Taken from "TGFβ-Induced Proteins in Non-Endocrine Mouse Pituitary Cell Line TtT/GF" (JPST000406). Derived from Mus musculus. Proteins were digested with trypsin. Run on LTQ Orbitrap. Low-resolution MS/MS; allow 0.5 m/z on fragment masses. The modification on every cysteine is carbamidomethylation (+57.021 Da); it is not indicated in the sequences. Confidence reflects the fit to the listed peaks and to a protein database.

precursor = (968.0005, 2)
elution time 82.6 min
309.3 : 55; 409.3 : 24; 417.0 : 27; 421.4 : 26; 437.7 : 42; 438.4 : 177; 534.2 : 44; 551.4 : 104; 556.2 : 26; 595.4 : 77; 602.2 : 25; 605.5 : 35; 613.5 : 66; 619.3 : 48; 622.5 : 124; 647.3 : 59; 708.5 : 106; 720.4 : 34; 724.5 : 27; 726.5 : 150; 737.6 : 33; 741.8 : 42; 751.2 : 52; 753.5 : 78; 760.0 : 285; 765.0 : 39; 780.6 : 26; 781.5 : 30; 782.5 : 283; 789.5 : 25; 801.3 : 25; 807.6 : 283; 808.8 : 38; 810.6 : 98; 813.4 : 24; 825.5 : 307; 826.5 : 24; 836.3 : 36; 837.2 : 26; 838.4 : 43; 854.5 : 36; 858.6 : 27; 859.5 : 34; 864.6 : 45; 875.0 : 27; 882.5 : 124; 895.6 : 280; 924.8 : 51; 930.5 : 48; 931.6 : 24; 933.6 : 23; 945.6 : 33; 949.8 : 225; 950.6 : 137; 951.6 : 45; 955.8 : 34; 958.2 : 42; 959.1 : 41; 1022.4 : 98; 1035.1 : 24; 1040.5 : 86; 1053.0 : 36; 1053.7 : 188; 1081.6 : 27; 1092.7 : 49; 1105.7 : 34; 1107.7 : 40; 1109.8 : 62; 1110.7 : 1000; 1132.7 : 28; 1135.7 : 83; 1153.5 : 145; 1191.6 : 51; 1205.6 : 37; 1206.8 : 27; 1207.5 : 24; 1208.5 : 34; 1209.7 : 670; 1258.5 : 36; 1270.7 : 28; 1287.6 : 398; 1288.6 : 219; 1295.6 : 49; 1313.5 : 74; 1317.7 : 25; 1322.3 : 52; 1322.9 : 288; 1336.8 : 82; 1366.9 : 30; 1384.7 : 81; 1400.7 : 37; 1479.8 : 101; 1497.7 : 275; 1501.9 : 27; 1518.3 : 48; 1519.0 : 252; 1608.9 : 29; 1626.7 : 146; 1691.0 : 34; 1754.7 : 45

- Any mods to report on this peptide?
  Yes, it carries a heavy SILAC label on R18.

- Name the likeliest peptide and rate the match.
  GEETPVIVGSALCALEQR[Label:13C(6)]
Chance of being right: 0.99

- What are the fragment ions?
  y2 at 309.3, y3-17 at 421.4, y3 at 438.4, y4 at 551.4, b6-18 at 595.4, b6 at 613.5, y5 at 622.5, b7-18 at 708.5, b7 at 726.5, y14^2 at 760.0, y6 at 782.5, b8-18 at 807.6, y15^2 at 810.6, b8 at 825.5, b8 isotope at 826.5, a9 at 854.5, b9-18 at 864.6, b9 at 882.5, y7 at 895.6, b11-18 at 1022.4, b11 at 1040.5, y9 at 1053.7, y10-18 at 1092.7, y10 at 1110.7, b12-18 at 1135.7, b12 at 1153.5, y11-18 at 1191.6, y11 at 1209.7, b13-18 at 1295.6, y12 at 1322.9, b14-18 at 1366.9, b14 at 1384.7, b15-18 at 1479.8, b15 at 1497.7, y14-17 at 1501.9, y14 at 1519.0, b16-18 at 1608.9, b16 at 1626.7

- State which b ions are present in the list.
  b6, b7, b8, b9, b11, b12, b14, b15 and b16.

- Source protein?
  Elongation factor Tu, mitochondrial (Tufm, Q8BFR5), residues 210 to 227.

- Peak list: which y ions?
  y2, y3, y4, y5, y6, y7, y9, y10, y11, y12, y14 and y15.

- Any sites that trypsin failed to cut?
  No.